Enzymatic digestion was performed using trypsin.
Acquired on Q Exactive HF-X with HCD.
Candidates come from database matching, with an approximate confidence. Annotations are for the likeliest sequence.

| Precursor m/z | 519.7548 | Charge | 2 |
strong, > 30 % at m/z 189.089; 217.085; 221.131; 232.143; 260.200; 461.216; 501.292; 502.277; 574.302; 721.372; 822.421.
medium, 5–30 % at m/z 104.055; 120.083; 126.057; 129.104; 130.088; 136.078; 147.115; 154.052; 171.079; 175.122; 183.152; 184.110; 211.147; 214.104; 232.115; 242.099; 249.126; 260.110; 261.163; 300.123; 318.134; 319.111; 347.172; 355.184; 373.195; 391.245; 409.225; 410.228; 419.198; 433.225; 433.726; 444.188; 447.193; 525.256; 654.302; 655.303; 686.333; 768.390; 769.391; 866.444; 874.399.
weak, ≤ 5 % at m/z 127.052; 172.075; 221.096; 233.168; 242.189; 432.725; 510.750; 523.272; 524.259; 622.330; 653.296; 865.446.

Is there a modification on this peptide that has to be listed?
No modifications to list.

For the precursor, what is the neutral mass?
Using (m/z − 1.00728) × 2, the mass is 1037.495 Da.

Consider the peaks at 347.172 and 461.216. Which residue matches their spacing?
Observed difference: 114.044. Matching residue: asparagine (N). Residue mass: 114.043.

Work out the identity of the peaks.
y1 at 175.122; y2 at 232.143; y3 at 347.172; y4 at 461.216; y5 at 574.302; y6 at 721.372; y7 at 822.421; b2 at 217.085; b3 at 318.134; y4-NH3 at 444.188; b3-H2O at 300.123; b4-H2O at 447.193; a2 at 189.089; precursor-H2O^2 at 510.750; internal TF-CO at 221.131; internal FL-CO at 233.168; internal TF at 249.126; internal FL at 261.163; imm. F at 120.083

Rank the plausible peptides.
SETFLNDGR (prob. 0.99)
Likely also present: YGMYNAYR (2+), giving b2 at 221.096; y3 at 409.225; y4 at 523.272; y5 at 686.333; y7 at 874.399